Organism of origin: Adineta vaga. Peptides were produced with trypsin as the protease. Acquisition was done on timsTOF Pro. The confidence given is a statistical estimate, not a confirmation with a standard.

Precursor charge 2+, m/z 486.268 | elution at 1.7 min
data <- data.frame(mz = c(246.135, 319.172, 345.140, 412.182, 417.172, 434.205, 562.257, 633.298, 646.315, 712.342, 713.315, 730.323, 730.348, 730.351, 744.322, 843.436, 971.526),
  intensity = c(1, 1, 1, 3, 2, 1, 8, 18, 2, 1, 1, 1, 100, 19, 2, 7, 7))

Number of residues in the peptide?
9 residues in total.

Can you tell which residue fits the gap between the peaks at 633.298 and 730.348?
Gap: 97.050 | Match: proline (P) | Residue mass: 97.053

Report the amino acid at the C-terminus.
Arginine (R)

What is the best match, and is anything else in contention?
#1 KIPAQDGSR, near certain

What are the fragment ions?
- y3 +GSR, 319.172
- y4 +D, 434.205
- y5 +Q, 562.257
- y6 +A, 633.298
- y7 +P, 730.348
- y8 +I, 843.436
- y4-NH3, 417.172
- y7-H2O, 712.342
- y7-NH3, 713.315
- p, 971.526
- PAQD internal, 412.182

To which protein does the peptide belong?
Tr-type G domain-containing protein (XAT740_LOCUS59018, A0A816GB00, Adineta ricciae), residues 314 to 322 (not unique: other genes encoding it, 6).

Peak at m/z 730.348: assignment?
Peak m/z 730.348 -> y7: the last 7 residues (PAQDGSR), charge 1+.